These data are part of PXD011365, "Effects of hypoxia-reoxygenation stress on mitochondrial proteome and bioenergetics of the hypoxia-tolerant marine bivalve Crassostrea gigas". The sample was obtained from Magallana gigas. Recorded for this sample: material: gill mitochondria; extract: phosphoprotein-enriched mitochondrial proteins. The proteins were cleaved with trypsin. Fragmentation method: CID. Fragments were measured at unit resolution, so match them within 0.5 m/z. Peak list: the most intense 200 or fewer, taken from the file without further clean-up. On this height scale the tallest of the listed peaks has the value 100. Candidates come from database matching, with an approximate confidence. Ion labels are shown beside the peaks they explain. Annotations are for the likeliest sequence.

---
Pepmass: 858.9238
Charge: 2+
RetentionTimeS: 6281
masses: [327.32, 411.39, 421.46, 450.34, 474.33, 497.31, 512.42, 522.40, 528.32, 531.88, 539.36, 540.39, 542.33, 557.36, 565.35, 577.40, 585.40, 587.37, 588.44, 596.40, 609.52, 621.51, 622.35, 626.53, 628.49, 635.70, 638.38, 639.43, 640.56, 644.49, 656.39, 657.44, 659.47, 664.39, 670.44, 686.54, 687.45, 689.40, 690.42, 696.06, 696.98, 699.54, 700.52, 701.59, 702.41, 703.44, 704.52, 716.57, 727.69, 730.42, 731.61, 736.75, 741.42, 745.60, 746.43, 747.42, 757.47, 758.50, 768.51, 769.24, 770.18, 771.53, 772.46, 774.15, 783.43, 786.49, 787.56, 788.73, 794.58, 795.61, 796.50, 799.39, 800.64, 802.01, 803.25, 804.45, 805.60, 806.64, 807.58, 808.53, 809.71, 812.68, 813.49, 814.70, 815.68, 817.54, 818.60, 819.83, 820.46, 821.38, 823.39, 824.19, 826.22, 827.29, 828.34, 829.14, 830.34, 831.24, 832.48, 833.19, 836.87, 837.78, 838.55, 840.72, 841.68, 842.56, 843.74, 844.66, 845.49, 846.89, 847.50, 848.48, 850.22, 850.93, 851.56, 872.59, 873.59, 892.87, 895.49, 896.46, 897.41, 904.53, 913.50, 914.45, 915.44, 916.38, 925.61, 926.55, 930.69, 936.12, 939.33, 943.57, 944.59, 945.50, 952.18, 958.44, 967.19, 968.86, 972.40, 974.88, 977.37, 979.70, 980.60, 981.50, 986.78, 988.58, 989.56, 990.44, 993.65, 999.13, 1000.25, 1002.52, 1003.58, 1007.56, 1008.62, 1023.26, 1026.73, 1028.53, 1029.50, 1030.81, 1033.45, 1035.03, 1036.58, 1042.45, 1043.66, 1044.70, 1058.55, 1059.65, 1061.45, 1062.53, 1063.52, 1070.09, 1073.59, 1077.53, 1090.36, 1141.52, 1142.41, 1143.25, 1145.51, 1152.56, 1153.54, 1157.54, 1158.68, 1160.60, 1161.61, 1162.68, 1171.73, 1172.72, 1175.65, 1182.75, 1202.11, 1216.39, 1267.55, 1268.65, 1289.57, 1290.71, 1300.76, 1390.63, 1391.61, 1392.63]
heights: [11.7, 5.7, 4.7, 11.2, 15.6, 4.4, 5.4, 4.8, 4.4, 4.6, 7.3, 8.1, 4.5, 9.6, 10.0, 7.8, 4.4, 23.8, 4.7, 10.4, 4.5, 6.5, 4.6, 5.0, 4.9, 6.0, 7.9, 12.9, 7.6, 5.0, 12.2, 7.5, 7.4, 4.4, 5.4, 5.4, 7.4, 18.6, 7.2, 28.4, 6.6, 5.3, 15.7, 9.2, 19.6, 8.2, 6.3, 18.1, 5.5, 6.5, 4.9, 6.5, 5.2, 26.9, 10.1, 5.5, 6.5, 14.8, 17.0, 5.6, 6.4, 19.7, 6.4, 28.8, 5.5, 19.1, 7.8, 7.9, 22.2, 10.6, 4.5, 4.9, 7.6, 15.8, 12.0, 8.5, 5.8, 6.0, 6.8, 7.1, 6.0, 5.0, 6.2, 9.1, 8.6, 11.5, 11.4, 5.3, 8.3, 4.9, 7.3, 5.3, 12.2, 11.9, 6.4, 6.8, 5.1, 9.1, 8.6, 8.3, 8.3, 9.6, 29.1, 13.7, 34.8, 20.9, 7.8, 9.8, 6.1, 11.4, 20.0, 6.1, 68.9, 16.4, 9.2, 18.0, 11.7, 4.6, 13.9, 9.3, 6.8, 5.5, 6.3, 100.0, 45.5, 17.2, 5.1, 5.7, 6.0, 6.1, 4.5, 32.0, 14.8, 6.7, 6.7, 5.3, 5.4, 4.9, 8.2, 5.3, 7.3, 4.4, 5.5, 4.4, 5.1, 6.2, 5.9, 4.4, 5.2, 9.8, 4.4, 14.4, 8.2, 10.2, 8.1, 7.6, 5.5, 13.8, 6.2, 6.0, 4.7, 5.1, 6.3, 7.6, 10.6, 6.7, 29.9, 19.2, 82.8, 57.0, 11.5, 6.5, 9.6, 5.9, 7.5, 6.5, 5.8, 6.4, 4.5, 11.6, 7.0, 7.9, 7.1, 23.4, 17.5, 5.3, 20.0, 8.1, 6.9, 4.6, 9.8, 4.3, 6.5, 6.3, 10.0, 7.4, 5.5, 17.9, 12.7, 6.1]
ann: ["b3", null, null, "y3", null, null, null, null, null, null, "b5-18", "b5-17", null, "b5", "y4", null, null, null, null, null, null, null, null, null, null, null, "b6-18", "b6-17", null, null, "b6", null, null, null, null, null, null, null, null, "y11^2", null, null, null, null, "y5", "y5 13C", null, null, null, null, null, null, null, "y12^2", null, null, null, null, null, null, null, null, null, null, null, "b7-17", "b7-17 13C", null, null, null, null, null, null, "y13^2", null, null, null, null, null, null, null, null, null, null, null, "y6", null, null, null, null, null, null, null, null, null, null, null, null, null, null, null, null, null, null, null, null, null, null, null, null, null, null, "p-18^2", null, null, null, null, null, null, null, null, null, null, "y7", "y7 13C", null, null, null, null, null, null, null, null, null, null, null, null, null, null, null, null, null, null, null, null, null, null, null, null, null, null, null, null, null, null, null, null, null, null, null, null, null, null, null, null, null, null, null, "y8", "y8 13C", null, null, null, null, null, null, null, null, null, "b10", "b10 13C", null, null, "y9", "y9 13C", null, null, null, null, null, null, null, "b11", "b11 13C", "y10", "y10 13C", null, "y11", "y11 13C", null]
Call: NLVTEVFPDHDFQR
Estimated probability: 99%
Modified residues: none
Calculated monoisotopic mass: 1715.8267 Da
Precursor error: +3.7 ppm
Explained intensity: 32%
Backbone bonds with an ion: 11 of 13
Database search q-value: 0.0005
Organism: Magallana gigas
Observed mass: 1715.833 Da